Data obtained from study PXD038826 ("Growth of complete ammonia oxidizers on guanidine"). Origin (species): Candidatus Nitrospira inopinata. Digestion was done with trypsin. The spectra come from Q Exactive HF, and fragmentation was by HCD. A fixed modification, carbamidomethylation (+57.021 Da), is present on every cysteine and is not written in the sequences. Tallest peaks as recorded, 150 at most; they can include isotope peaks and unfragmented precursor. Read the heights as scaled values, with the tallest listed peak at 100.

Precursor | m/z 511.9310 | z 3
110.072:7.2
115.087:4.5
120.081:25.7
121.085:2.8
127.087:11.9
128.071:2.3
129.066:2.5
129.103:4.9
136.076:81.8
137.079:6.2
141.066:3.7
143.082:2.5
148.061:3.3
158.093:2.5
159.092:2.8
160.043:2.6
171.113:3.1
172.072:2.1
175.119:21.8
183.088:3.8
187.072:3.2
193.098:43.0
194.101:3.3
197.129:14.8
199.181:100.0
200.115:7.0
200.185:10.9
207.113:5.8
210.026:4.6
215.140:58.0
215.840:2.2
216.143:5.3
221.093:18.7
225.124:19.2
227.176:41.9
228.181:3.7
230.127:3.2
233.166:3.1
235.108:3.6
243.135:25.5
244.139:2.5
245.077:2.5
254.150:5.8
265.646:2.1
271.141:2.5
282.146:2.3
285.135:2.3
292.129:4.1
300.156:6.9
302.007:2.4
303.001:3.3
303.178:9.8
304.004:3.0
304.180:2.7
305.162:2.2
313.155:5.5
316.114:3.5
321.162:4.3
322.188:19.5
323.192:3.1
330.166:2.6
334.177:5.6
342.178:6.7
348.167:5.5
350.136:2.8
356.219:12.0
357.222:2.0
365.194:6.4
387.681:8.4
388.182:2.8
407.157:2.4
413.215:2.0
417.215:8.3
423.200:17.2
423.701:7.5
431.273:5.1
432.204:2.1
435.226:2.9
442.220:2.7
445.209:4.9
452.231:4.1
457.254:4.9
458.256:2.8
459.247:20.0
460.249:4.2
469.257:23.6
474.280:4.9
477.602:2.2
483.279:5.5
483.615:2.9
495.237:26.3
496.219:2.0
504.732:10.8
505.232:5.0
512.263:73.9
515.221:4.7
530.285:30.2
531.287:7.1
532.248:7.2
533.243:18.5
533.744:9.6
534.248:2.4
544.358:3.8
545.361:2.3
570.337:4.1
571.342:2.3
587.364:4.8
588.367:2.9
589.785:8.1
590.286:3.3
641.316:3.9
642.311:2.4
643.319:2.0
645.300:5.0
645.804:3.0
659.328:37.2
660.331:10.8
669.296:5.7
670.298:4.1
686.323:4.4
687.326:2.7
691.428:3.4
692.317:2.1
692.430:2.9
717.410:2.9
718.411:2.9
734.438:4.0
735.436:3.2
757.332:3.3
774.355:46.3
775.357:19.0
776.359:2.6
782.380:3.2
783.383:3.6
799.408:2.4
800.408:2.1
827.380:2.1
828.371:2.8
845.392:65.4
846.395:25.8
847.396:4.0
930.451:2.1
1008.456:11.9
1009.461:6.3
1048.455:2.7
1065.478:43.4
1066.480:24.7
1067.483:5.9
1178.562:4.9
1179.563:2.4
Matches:
1) LLELGYADEAHFR [99%]
Mods: none | Share of listed intensity explained: 73% | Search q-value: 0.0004 | From protein: Putative Pyruvate dehydrogenase E1 component, subunit alpha (NITINOP_0949, A0A0S4KU64) | Position in protein: 280-292 | Protein's organism: Candidatus Nitrospira | Stretches of unproven order: none
Peak identities: 110.072 (imm. H); 120.081 (imm. F); 121.085 (imm. F M+1); 136.076 (imm. Y); 137.079 (imm. Y M+1); 158.093 (y1-NH3); 171.113 (LG internal); 175.119 (y1); 187.072 (AD internal); 193.098 (GY-CO internal); 194.101 (GY-CO internal M+1); 199.181 (a2); 200.185 (a2 M+1); 207.113 (YA-CO internal); 215.140 (LE-CO internal); 216.143 (LE-CO internal M+1); 221.093 (GY internal); 225.124 (LE-H2O internal); 227.176 (b2); 228.181 (b2 M+1); 230.127 (y3++); 235.108 (YA internal); 243.135 (LE internal); 244.139 (LE internal M+1); 245.077 (DE internal); 265.646 (y4++); 282.146 (ELG-H2O internal); 285.135 (HF internal); 292.129 (GYA internal); 300.156 (ELG internal); 304.180 (y2-H2O); 305.162 (y2-NH3); 316.114 (ADE internal); 321.162 (y5-H2O++); 322.188 (y2); 323.192 (y2 M+1); 330.166 (y5++); 334.177 (LGY internal); 350.136 (YAD internal); 356.219 (b3); 357.222 (b3 M+1); 387.681 (y6++); 388.182 (y6++ M+1); 407.157 (GYAD internal); 423.200 (y7++); 423.701 (y7++ M+1); 442.220 (y3-NH3); 459.247 (y3); 460.249 (y3 M+1); 496.219 (y8-NH3++); 504.732 (y8++); 505.232 (y8++ M+1); 530.285 (y4); 531.287 (y4 M+1); 533.243 (y9++); 533.744 (y9++ M+1); 534.248 (y9++ M+2); 589.785 (y10++); 590.286 (y10++ M+1); 641.316 (y5-H2O); 645.300 (y11-H2O++); 645.804 (y11-H2O++ M+1); 659.328 (y5); 660.331 (y5 M+1); 757.332 (y6-NH3); 774.355 (y6); 775.357 (y6 M+1); 776.359 (y6 M+2); 827.380 (y7-H2O); 828.371 (y7-NH3); 845.392 (y7); 846.395 (y7 M+1); 847.396 (y7 M+2); 1008.456 (y8); 1009.461 (y8 M+1); 1048.455 (y9-NH3); 1065.478 (y9); 1066.480 (y9 M+1); 1067.483 (y9 M+2); 1178.562 (y10); 1179.563 (y10 M+1)